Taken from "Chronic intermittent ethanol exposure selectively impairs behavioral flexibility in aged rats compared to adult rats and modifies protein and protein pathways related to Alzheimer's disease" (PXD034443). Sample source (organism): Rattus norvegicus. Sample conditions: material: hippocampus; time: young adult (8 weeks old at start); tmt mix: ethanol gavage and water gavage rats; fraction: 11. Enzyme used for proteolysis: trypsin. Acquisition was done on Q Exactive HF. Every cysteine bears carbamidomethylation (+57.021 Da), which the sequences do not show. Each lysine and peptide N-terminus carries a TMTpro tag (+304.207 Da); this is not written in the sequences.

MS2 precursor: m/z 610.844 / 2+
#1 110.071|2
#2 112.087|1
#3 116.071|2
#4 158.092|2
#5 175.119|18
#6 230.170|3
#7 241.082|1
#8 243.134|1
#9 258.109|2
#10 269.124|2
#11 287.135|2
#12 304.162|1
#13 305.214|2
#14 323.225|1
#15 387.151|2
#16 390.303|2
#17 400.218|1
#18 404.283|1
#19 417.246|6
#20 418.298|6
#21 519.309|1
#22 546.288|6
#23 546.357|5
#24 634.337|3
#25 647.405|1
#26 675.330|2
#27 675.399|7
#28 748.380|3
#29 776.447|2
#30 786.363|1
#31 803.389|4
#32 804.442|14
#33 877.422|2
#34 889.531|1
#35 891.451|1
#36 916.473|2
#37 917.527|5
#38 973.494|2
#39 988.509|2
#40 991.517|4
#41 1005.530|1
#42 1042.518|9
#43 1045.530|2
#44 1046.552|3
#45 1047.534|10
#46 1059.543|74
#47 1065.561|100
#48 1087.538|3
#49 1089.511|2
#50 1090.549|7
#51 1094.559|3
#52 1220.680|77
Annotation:
m/z 175.119: y1
m/z 304.162: y2
m/z 417.246: y3
m/z 546.288: y4
m/z 675.330: y5
m/z 803.389: y6
m/z 418.298: b1
m/z 546.357: b2
m/z 675.399: b3
m/z 804.442: b4
m/z 917.527: b5
m/z 158.092: y1-NH3
m/z 287.135: y2-NH3
m/z 400.218: y3-NH3
m/z 786.363: y6-NH3
m/z 390.303: a1
m/z 647.405: a3
m/z 776.447: a4
m/z 889.531: a5
m/z 1220.680: p
m/z 387.151: internal QEE
m/z 112.087: immonium R-NH3
m/z 305.214: whole tag
Candidate: LQEELER (99%)